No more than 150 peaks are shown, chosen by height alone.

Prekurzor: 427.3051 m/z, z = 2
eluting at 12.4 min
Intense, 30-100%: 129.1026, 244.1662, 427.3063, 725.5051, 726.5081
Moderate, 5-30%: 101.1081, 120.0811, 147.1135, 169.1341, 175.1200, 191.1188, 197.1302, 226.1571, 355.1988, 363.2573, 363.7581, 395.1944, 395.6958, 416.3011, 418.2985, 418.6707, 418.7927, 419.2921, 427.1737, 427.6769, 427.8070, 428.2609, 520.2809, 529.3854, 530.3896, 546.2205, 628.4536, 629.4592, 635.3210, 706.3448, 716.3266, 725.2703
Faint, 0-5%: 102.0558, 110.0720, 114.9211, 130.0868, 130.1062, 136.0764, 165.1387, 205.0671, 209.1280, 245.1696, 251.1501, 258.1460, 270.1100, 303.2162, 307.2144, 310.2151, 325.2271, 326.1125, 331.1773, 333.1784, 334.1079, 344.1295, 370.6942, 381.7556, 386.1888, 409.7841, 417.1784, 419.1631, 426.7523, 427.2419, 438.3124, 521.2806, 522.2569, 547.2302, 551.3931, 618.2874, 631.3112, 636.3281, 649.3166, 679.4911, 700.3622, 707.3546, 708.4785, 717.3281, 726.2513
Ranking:
* KPVLLKR - high
Chemical formula: C40H76N12O8
Monoisotopic mass: 852.5909 Da
Intensity explained: 57%
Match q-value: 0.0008
Specificity: one end was not made by the enzyme
Ions assigned: 101.1081 is a1, 169.1341 is int(PV-CO), 175.1200 is y1, 197.1302 is int(PV), 209.1280 is b2-NH3, 226.1571 is b2, 303.2162 is y2, 307.2144 is b3-H2O, 310.2151 is int(PVL), 325.2271 is b3, 363.2573 is y6^2, 363.7581 is y6^2 iso1, 416.3011 is y3, 418.2985 is prec-H2O^2, 418.7927 is prec-NH3^2, 419.2921 is prec-NH3^2 iso1, 427.3063 is prec^2, 427.8070 is prec^2 iso1, 438.3124 is b4, 529.3854 is y4, 530.3896 is y4 iso1, 551.3931 is b5, 628.4536 is y5, 629.4592 is y5 iso1, 679.4911 is b6, 708.4785 is y6-NH3, 725.5051 is y6, 726.5081 is y6 iso1

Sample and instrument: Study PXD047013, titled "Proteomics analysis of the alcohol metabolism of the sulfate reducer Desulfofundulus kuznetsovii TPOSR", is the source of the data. The sample was prepared from Desulfofundulus sp. TPOSR. Conditions of this sample: strain: TPOSR (DSM 110707); genome: GCF_011393055.1; material: cells; treatment: lactate (20 mM) as electron donor; time: mid-exponential phase. Protease for the digest: trypsin. Note that the data were acquired on Orbitrap Exploris 480 with HCD fragmentation.